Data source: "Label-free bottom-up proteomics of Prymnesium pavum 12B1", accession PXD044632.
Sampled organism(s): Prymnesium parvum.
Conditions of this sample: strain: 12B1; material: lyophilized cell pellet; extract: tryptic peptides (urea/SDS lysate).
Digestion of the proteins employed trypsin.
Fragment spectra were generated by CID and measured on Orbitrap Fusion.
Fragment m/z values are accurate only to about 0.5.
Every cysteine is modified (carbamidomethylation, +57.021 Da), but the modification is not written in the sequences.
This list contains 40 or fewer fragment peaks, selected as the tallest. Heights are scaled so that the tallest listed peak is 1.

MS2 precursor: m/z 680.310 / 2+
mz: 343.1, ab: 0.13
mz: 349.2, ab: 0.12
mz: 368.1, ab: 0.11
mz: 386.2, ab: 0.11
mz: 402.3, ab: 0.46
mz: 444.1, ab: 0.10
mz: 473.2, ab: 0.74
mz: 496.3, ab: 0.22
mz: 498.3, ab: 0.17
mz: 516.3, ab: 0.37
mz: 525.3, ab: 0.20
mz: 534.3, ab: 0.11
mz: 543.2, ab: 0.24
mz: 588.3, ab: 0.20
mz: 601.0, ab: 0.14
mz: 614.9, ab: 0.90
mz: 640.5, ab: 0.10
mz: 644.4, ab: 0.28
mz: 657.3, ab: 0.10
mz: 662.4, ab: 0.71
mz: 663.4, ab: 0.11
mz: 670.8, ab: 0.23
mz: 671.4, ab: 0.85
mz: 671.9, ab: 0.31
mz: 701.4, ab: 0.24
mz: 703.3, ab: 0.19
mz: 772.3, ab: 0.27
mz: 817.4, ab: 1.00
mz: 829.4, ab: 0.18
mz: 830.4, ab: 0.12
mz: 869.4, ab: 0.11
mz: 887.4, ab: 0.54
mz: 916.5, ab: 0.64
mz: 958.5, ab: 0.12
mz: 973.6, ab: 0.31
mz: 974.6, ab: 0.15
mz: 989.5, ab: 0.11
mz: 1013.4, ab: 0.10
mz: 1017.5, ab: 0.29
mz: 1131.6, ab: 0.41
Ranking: {"MPNTVNDDAPTGK": "99%"}
Modified residues: none | Chemical formula: C55H90N16O22S | Monoisotopic mass: 1358.6136 Da | Matched intensity: 64% | Cleavages seen: 9 of 12 | From protein: Non-specific serine/threonine protein kinase (AB1Y20_014301, A0AB34IFE2) | Location: 1121-1133 | Observed mass: 1358.605 Da | Order not shown by the fragments: P10-K13
Fragment annotation:
y8	817.4
y12++	614.9
p-H2O++	671.4
y5	473.2
y9	916.5
b8	887.4
y4	402.3
y11	1131.6
y10	1017.5
b7	772.3
b5	543.2
b5-H2O	525.3
y6	588.3
y7	703.3
b3	343.1
b9	958.5
b8-H2O	869.4
b6	657.3
b4	444.1